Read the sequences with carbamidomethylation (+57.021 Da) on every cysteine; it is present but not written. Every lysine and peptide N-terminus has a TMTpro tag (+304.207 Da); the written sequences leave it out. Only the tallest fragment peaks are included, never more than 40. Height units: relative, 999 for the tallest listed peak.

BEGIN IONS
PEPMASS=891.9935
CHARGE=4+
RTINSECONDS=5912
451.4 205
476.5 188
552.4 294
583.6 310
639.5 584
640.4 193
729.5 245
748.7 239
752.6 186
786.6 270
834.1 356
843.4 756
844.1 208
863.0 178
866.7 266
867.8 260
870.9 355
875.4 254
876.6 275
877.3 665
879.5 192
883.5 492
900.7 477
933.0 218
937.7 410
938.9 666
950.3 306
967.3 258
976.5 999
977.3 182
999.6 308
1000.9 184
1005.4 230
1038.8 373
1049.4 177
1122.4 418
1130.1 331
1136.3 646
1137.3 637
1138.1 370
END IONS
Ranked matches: {"DKVTIYENLDVTNEFHTANLSTK": "99%"}
PTMs: only the fixed ones
Elemental formula: C140[13C]21H257N33[15N]6O50
Intensity explained: 61%
Backbone bonds with an ion: 15 of 22
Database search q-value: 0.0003
From protein: Shugoshin 2 (SGO2, Q562F6)
Location: 554-576
Neutral mass: 3563.945 Da
Residues whose order the peaks leave open: D1-V3, T4-I5, Y6-E7, L9-D10, N13-E14, F15-H16
Peak annotations: 451.4 (y1), 476.5 (b3^2), 552.4 (y2), 583.6 (b5^2), 639.5 (y3), 640.4 (y3 isotope), 729.5 (b7^2), 752.6 (y4), 786.6 (b8^2), 834.1 (y12^2), 843.4 (b9^2 or b16^3), 866.7 (y5), 883.5 (y13^2), 900.7 (b10^2 or b18^3), 937.7 (y6), 938.9 (b19^3), 950.3 (b11^2), 976.5 (b20^3), 1000.9 (b12^2), 1005.4 (b21^3), 1038.8 (y7), 1049.4 (y22^3 or b13-17^2), 1122.4 (b14^2)

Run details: The sample under study is from Homo sapiens. Sample details: strain: Ramos; material: cells. Protein digestion was performed with trypsin. Fragmentation = CID. MS2 resolution: low (0.5 m/z tolerance).